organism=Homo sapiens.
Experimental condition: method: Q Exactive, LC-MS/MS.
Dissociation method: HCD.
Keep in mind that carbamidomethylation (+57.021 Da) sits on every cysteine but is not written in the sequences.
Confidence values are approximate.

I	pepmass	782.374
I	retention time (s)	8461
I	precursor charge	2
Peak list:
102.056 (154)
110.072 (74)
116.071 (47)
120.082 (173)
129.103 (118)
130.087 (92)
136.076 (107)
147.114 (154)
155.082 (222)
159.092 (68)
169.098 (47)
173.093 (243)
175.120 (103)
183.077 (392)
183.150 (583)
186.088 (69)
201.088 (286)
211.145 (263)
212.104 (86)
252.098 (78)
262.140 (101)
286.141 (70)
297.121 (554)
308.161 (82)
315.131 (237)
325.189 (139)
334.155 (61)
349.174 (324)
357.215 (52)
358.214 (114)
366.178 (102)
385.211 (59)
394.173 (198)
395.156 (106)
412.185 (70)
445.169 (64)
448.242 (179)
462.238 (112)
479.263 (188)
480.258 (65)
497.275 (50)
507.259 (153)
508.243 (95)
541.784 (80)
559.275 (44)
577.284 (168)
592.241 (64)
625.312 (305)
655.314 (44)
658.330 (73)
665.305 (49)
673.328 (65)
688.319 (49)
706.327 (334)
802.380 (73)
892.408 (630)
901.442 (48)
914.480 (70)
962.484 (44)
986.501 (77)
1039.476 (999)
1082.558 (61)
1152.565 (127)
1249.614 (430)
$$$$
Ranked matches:
1) EANPIFWEEVSDK [99%]
Mods: none | Calculated monoisotopic mass: 1562.7253 Da | Backbone bonds with an ion: 11 of 12 | From protein: Sarcosine dehydrogenase, mitochondrial (SARDH, Q9UL12) | Location: 332-344 | Taxon: Homo sapiens | Order not shown by the fragments: E1-A2
Identified fragments:
1039.48	y8
892.41	y7
183.15	PI-CO internal
297.12	b3-H2O
1249.61	y10
183.08	b2-H2O
706.33	y6
349.17	y3
625.31	y10(2+)
201.09	b2
211.15	PI internal
173.09	a2
315.13	b3
394.17	b4-H2O
448.24	y4
120.08	imm F
577.28	y5
147.11	y1
102.06	a1
507.26	b5-H2O
325.19	NPI internal
1152.57	y9
129.10	y1-H2O
358.21	PIF internal
395.16	b4-NH3
262.14	y2
508.24	b5-NH3
130.09	y1-NH3
212.10	NP internal
802.38	PIFWEE internal
412.19	b4
186.09	AN internal
159.09	imm W
673.33	y11-H2O(2+)
592.24	FWEE internal
334.16	FW internal
688.32	y6-H2O
655.31	b6-NH3
559.28	y5-H2O